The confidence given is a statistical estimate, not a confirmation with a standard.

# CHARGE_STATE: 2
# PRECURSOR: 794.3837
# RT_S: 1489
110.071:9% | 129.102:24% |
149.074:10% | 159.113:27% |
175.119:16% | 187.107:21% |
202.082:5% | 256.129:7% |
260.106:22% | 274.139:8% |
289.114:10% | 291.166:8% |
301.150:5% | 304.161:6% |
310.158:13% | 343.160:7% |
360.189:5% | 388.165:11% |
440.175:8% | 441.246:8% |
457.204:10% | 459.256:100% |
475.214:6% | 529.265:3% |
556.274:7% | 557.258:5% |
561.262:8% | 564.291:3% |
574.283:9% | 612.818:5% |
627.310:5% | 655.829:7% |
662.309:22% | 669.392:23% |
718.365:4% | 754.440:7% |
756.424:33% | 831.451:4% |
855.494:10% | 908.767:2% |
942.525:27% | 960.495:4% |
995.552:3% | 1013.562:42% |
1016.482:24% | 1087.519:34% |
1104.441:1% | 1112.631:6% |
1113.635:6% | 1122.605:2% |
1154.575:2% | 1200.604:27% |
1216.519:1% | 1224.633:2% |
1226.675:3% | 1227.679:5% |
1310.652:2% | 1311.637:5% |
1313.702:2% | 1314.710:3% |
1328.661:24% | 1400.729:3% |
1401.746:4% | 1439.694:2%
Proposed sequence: MQQLAK(bio)TQEER
How sure: 90%
Close rivals: nothing close
Molecular formula: C65H110N20O22S2
Monoisotopic mass: 1586.7545 Da
Precursor mass error: -1.0 ppm
Intensity explained: 29%
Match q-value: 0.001
Source protein: Heat shock protein 75 kDa, mitochondrial (TRAP1, Q12931)
Position in protein: 624-634
Observed mass: 1586.753 Da
Order not shown by the fragments: M1-Q2, Q8-E9
Assignments: y7 (1087.519), y8 (1200.604), y9 (1328.661), y6 (1016.482), y5 (662.309), b2 (260.106), y1 (175.119), b3 (388.165), internal-QQLA (441.246), y4 (561.262), y9-18^2 (655.829), y2 (304.161), y9-17 (1311.637), y9-18 (1310.652), y10-17 (1439.694)

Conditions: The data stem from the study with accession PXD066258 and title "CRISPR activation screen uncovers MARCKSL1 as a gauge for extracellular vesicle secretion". The sample under study is from Homo sapiens. Peptides were produced with trypsin as the protease. The data were collected using HCD fragmentation.